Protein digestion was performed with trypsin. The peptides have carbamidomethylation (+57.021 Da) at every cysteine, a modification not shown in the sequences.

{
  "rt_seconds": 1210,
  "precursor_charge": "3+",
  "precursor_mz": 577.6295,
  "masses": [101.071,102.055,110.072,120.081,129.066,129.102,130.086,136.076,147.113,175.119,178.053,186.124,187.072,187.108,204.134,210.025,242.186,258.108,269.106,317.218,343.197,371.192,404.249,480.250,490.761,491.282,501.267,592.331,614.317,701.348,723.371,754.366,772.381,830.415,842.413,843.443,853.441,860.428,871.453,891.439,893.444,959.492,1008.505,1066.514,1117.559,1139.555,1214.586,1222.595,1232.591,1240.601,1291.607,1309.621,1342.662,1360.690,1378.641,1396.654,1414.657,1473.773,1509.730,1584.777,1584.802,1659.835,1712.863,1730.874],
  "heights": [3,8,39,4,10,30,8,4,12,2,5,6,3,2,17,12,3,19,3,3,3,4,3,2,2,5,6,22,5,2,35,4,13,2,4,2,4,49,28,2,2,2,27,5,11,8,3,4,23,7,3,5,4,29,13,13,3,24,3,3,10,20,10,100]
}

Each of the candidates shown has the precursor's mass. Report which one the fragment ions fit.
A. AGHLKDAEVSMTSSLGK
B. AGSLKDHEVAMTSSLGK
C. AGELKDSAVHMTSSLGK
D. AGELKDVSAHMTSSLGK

The answer is AGELKDSAVHMTSSLGK, option C. Matched b and y ions stand at 15 for A, 15 for B, 28 for C and 24 for D.

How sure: 0.99
What each peak is: 101.071 a2 | 102.055 imm E | 110.072 imm H | 129.066 b2 | 129.102 y1-H2O | 130.086 y1-NH3 | 147.113 y1 | 186.124 y2-H2O | 187.072 int(GE) | 187.108 y2-NH3 | 204.134 y2 | 242.186 int(LK) | 258.108 b3 | 269.106 int(HM) | 317.218 y3 | 343.197 a4 | 371.192 b4 | 404.249 y4 | 480.250 y9^2 | 491.282 y5 | 592.331 y6 | 614.317 b6 | 701.348 b7 | 723.371 y7 | 754.366 b8-H2O | 772.381 b8 | 830.415 y16^2 | 842.413 y8-H2O | 853.441 b9-H2O | 860.428 y8 | 871.453 b9 | 959.492 y9 | 1008.505 b10 | 1117.559 y11 | 1139.555 b11 | 1214.586 y12-H2O | 1222.595 b12-H2O | 1232.591 y12 | 1240.601 b12 | 1309.621 b13-H2O | 1342.662 y13-H2O | 1360.690 y13 | 1396.654 b14-H2O | 1414.657 b14 | 1473.773 y14 | 1509.730 b15-H2O | 1584.777 b16 | 1584.802 y15-H2O | 1659.835 y16 | 1730.874 parent